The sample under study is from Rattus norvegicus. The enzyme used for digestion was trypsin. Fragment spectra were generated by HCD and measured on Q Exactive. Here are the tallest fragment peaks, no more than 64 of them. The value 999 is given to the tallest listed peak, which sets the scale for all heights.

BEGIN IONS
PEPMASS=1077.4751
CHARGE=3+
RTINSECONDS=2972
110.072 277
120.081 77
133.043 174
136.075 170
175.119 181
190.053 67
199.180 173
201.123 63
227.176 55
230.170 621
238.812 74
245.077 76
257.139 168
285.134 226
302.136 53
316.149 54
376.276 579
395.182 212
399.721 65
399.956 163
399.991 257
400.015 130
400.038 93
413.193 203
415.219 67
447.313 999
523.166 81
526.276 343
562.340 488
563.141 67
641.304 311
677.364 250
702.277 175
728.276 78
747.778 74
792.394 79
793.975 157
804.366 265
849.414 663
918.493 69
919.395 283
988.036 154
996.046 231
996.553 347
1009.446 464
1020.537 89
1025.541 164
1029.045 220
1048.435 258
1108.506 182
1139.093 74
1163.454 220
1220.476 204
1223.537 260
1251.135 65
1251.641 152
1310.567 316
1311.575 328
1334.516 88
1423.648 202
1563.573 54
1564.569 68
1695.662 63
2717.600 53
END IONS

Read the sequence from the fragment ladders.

Given a precursor m/z of 1077.4751 and a charge of 3+, the neutral mass equals 3229.403 Da.

From the C-terminus, the y series, with water plus one proton (19.018) as its origin:
y1 376.276: +357.258 = K(+229.16)
y2 447.313: +71.037 = A
y3 562.340: +115.027 = D
y4 677.364: +115.024 = D
y5 792.394: +115.030 = D
y6 849.414: +57.020 = G
y7 1009.446: +160.032 = C(+57.02)
y8 1108.506: +99.060 = V
y9 1223.537: +115.031 = D
y10 1310.567: +87.030 = S
y11 1423.648: +113.081 = L/I
Last y ion to whole peptide (MH+): 1806.76 = an unread stretch

The b series goes from the N-terminus, and its starting value is a proton (1.007):
b2 285.134: +284.127 = a gap consistent with F + H
b3 413.193: +128.059 = Q
b4 526.276: +113.083 = L/I
b5 641.304: +115.028 = D
b6 804.366: +163.062 = Y
b7 919.395: +115.029 = D
b8 1048.435: +129.040 = E
b9 1163.454: +115.019 = D
b10 1220.476: +57.022 = G
b11 1334.516: +114.040 = N

From b 1334.516, y 1423.648 and the neutral mass: 473.25 = an unread stretch

Reading, N- to C-terminus: <gap 284.127>QLDYDEDGN<gap 473.25>LSDVC(cam)GDDDAK(tmt) (unresolved stretches are given as masses). Mass does not tell L from I, so L stands for either.

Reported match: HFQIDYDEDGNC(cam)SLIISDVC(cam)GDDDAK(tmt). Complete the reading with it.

The gap of 284.127 is HF, calculated 284.127.
The gap of 473.25 is C(cam)SLI, calculated 473.231.
The whole peptide comes to 3229.402 Da, against 3229.403 measured.

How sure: very high, 99%
Annotation:
447.31: y(2)
849.41: y(6)
230.17: tag ion
376.28: y(1)
562.34: y(3)
1009.45: y(7)
526.28: b(4)
1311.58: y(10) isotope
1310.57: y(10)
641.30: b(5)
919.40: b(7)
110.07: immonium H
804.37: b(6)
1223.54: y(9)
1048.44: b(8)
677.36: y(4)
285.13: b(2)
1163.45: b(9)
395.18: b(3)-18
1220.48: b(10)
413.19: b(3)
1423.65: y(11)
1108.51: y(8)
133.04: immonium C(cam)
199.18: int LI-28
136.08: immonium Y
257.14: a(2)
1334.52: b(11)
523.17: int DYDE
792.39: y(5)
120.08: immonium F
245.08: int DE
747.78: b(12)^2+
1564.57: b(13)-17
415.22: int ISDV
201.12: int SL
227.18: int LI
1563.57: b(13)-18
316.15: int ISD
302.14: int SDV